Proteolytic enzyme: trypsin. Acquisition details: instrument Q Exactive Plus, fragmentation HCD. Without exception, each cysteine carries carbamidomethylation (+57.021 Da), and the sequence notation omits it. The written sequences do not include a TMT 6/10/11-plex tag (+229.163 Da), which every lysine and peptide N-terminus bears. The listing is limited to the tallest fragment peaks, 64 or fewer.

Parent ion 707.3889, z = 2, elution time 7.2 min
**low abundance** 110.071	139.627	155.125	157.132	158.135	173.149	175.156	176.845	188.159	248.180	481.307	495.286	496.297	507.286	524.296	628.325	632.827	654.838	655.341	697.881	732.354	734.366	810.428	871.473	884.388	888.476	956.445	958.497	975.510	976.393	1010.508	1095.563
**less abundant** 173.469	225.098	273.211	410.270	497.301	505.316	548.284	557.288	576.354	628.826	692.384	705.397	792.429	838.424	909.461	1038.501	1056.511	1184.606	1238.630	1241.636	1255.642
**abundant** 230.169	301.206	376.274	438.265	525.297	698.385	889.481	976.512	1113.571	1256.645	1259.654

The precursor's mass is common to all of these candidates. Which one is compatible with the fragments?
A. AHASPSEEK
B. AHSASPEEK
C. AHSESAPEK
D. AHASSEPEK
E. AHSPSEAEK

The answer is E. In terms of matched b and y ions, the counts are 9 for A, 11 for B, 11 for C, 9 for D and 15 for E.

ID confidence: 0.99
Peak identities: 110.07 is immonium H | 225.10 is int. HS | 230.17 is intact tag | 273.21 is a1 | 301.21 is b1 | 376.27 is y1 | 410.27 is a2 | 438.27 is b2 | 497.30 is a3 | 505.32 is y2 | 507.29 is b3-H2O | 525.30 is b3 | 548.28 is y8-H2O++ | 557.29 is y8++ | 576.35 is y3 | 698.39 is prec-H2O++ | 705.40 is y4 | 792.43 is y5 | 810.43 is a6 | 838.42 is b6 | 871.47 is y6-H2O | 889.48 is y6 | 909.46 is b7 | 958.50 is y7-H2O | 976.51 is y7 | 1010.51 is a8 | 1038.50 is b8 | 1095.56 is y8-H2O | 1113.57 is y8